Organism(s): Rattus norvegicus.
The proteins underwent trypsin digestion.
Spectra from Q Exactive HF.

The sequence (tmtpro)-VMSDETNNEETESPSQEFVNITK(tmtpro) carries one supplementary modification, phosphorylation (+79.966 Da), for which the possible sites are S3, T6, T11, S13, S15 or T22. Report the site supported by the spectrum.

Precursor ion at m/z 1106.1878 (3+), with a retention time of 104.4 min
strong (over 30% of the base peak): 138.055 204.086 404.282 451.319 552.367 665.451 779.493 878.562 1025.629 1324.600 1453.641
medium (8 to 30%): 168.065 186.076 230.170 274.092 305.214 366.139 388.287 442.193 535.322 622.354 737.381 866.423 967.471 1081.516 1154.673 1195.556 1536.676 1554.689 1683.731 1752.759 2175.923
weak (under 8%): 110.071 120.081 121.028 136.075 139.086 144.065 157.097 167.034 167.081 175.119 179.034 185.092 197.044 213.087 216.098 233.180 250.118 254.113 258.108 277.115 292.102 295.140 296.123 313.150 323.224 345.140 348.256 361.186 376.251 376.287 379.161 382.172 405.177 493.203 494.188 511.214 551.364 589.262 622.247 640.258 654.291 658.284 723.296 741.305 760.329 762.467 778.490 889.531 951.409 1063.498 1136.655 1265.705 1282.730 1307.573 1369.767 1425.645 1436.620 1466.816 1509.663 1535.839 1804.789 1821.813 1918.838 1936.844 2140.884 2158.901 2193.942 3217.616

Checked against b11 at 1554.689 and b12 at 1683.731: S13 fits, no fit for T11. What is seen for y9 at 1369.767 and y10 at 1466.816 fits S13 and does not fit S15. S13 fits b8 at 1195.556, b9 at 1324.600 and b10 at 1453.641; the alternative, T6, fails to. The answer is S13, corresponding to (tmtpro)-VMSDETNNEETES(ph)PSQEFVNITK(tmtpro).

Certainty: 99%
Ion assignments: Imm-F at 120.081 | internal PS-CO at 157.097 | internal PS-H2O at 167.081 | internal PS at 185.092 | internal TN at 216.098 | internal QE at 258.108 | internal PSQ-H2O at 295.140 | intact tag at 305.214 | internal PSQ at 313.150 | internal ETN at 345.140 | internal FVN at 361.186 | a1 at 376.287 | b1 at 404.282 | internal QEF at 405.177 | internal PSQE at 442.193 | y1 at 451.319 | b2 at 535.322 | y2 at 552.367 | internal PSQEF at 589.262 | b3 at 622.354 | y3 at 665.451 | b4 at 737.381 | y4-NH3 at 762.467 | y4 at 779.493 | b5 at 866.423 | y5 at 878.562 | b6 at 967.471 | y6 at 1025.629 | b7-H2O at 1063.498 | b7 at 1081.516 | y7-H2O at 1136.655 | y7 at 1154.673 | b8 at 1195.556 | y8-NH3 at 1265.705 | y8 at 1282.730 | b9-NH3 at 1307.573 | b9 at 1324.600 | y9 at 1369.767 | a10 at 1425.645 | b10-NH3 at 1436.620 | b10 at 1453.641 | y10 at 1466.816 | y11-H3PO4 at 1535.839 | b11-H2O at 1536.676 | b11 at 1554.689 | b12 at 1683.731 | b13-H3PO4 at 1752.759 | b15-H3PO4 at 1936.844 | b17-H3PO4 at 2193.942